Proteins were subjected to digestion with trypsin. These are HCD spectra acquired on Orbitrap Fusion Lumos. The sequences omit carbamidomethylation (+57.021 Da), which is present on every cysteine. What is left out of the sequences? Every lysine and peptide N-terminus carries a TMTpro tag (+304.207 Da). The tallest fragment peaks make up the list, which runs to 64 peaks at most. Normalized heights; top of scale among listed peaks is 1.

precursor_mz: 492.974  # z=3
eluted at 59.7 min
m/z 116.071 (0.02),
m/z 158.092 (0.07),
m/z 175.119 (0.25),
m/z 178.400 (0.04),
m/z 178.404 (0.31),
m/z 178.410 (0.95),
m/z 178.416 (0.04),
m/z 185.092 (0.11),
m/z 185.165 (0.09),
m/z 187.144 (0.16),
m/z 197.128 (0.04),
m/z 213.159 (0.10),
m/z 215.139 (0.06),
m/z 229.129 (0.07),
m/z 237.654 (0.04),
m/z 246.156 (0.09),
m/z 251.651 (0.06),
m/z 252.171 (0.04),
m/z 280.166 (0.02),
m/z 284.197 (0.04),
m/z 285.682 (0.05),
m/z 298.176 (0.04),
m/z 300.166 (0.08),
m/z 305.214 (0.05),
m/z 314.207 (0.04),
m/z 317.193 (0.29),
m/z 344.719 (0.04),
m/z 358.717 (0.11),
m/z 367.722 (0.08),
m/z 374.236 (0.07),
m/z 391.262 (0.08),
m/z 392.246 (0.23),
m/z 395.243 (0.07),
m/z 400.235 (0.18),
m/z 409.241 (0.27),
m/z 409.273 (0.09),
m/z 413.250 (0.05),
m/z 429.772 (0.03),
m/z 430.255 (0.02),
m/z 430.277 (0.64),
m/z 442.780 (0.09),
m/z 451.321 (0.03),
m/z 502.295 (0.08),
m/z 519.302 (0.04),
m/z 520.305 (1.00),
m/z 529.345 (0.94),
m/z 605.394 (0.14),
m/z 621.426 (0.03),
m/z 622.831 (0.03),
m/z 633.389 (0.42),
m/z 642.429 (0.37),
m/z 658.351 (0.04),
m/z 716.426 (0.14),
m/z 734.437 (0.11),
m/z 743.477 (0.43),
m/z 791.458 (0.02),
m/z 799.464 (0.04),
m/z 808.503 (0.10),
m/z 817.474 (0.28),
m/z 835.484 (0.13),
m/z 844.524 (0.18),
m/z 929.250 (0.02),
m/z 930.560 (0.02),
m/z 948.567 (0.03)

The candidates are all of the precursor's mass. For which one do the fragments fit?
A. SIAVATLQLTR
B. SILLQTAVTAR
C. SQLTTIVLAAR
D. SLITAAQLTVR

Option C, SQLTTIVLAAR.

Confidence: 0.99
Labelled peaks:
ion	m/z
y1-NH3	158.09
y1	175.12
int. IV-CO	185.17
int. LT-CO	187.14
int. LT-H2O	197.13
int. IV	213.16
int. LT	215.14
y2-NH3	229.13
y2	246.16
int. VLA	284.20
y3-NH3	300.17
whole tag	305.21
int. TIV	314.21
y3	317.19
b1	392.25
y4-NH3	413.25
y4	430.28
b2-H2O	502.30
b2	520.31
y5	529.35
a3	605.39
b3	633.39
y6	642.43
b4-H2O	716.43
b4	734.44
y7	743.48
b5-H2O	817.47
b5	835.48
y8	844.52
b6-H2O	930.56
b6	948.57